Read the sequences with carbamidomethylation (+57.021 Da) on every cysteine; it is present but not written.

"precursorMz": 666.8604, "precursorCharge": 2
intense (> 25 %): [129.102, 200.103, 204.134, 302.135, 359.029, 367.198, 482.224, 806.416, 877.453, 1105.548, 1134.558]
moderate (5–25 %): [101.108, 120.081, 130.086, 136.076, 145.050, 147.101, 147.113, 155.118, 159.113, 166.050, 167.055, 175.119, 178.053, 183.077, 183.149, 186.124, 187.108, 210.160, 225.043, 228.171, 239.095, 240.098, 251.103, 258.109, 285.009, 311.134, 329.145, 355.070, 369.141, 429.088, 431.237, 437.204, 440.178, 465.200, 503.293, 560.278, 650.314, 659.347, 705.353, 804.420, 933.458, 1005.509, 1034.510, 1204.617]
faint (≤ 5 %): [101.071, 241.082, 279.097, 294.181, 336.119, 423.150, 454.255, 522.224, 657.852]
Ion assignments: 101.108 -> a1+ | 175.119 -> y1+ | 210.160 -> b2-H2O+ | 228.171 -> b2+ | 503.293 -> y4+ | 657.852 -> parent-H2O++ | 705.353 -> y6+ | 804.420 -> y7+ | 933.458 -> y8+ | 1034.510 -> y9+ | 1105.548 -> y10+ | 1204.617 -> y11+
Proposed peptides:
1. KVATEVSDNLTR - confident, 99%
Elemental formula: C55H97N17O21; Monoisotopic mass: 1331.7045 Da; Matched intensity: 16%; Species: Chlamydomonas reinhardtii; Order taken from the database: S7-D8, N9-T11

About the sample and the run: The material is from Chlamydomonas reinhardtii. Experimental condition: strain: 21gr (CC-1690, mt+); genotype: wild type; material: cilia. The digest was prepared with trypsin. MS instrument: Q Exactive HF | fragmentation: HCD.